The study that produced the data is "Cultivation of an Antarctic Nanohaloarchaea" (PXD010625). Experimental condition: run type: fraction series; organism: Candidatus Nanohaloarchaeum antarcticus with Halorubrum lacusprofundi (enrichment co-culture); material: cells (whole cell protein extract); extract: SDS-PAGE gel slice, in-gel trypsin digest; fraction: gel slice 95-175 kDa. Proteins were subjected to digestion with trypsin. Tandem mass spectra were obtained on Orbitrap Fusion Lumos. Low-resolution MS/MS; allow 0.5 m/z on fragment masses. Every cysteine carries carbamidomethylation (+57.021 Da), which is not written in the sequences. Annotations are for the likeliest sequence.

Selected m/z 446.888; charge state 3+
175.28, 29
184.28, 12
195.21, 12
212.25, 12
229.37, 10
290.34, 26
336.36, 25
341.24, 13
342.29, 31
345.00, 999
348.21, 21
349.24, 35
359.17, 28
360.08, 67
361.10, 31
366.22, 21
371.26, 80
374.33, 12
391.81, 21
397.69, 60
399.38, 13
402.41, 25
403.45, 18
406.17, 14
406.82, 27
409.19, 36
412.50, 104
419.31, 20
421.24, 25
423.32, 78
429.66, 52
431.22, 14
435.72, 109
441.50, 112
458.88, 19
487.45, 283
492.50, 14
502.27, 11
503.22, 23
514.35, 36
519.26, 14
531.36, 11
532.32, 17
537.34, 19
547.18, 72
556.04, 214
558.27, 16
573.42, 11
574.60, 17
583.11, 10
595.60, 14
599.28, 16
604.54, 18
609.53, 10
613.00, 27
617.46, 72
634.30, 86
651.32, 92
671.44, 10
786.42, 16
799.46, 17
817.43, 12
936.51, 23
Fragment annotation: 175.28 = y1+, 290.34 = y2+, 345.00 = y5++, 487.45 = y8++, 556.04 = y9++, 371.26 = y9+++, 613.00 = y10++, 409.19 = y10+++, 366.22 = b3+, 423.32 = b4+, 651.32 = b6+, 348.21 = b3-H2O+, 349.24 = b3-NH3+, 634.30 = b6-NH3+
Peptide candidates:
#1 NNHGIDLREDR	confident
Molecular formula: C53H87N21O20 | Share of listed intensity explained: 60% | Observed mass: 1337.642 Da